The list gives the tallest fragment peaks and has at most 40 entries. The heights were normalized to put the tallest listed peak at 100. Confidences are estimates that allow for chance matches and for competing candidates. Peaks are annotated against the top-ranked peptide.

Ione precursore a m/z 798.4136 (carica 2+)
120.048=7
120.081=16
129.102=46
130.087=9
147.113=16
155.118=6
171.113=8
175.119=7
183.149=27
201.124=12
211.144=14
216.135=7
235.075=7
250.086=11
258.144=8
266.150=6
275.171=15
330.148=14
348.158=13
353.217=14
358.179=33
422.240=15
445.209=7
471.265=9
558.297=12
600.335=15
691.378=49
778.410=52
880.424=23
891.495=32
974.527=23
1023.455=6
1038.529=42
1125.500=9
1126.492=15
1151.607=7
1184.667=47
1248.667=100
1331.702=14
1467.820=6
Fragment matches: [(147.11, "y_1"), (275.17, "y_2"), (422.24, "y_3"), (691.38, "y_6"), (778.41, "y_7"), (891.50, "y_8"), (1038.53, "y_9"), (1151.61, "y_10"), (1248.67, "y_11"), (201.12, "b_2"), (348.16, "b_3"), (445.21, "b_4"), (558.30, "b_5"), (129.10, "y_1-H2O"), (130.09, "y_1-NH3"), (258.14, "y_2-NH3"), (974.53, "y_9-CH4SO"), (1184.67, "y_11-CH4SO"), (1331.70, "y_12-CH4SO"), (330.15, "b_3-H2O"), (183.15, "int. PI-CO"), (211.14, "int. PI"), (235.08, "int. SM[+15.9949]"), (358.18, "int. M[+15.9949]PI"), (471.27, "int. PIM[+15.9949]I"), (120.08, "imm F")]
ID: ISM[+15.9949]PIM[+15.9949]ISPTAFQK
Confidence in the match: very strong
Next best: n/a
Monoisotopic mass: 1594.8099 Da; Matched intensity: 82%; Bonds covered: 10 of 13; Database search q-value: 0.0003; Taxon: Brachypodium distachyon; Order not fixed by the main ion series: I1-S2, P9-A11

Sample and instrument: The sample analysed here came from Brachypodium distachyon. Experimental condition: material: leaf; health: healthy; extract: co-immunoprecipitation eluate, in-gel trypsin digest. Proteolytic enzyme: trypsin. The instrument used was Q Exactive HF. Charge deconvolution was applied to those fragments whose charge was readable.